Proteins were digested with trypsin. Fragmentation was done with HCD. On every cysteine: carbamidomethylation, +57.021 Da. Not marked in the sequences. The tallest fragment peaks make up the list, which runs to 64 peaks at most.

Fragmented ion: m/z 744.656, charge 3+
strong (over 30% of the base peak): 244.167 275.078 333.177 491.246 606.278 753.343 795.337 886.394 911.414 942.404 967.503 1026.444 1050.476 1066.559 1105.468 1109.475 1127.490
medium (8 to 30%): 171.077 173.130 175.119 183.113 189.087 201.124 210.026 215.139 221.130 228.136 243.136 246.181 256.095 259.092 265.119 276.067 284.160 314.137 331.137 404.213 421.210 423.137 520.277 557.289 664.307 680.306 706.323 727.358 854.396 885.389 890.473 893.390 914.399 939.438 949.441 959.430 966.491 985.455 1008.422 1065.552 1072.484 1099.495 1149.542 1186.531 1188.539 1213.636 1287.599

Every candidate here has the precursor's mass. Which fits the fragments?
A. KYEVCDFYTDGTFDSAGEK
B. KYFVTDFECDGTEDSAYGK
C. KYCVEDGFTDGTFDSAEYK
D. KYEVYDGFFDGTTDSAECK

Best fit: A

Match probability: 0.99
Explained peaks: y3 at 333.177, y4 at 404.213, y5 at 491.246, y6 at 606.278, y7 at 753.343, y8 at 854.396, y9 at 911.414, y10 at 1026.444, y11 at 1127.490, b3 at 421.210, b4 at 520.277, b5 at 680.306, b6 at 795.337, b7 at 942.404, b8 at 1105.468, y9-H2O at 893.390, y10-H2O at 1008.422, y11-H2O at 1109.475, YT internal at 265.119, CD internal at 276.067, CDF internal at 423.137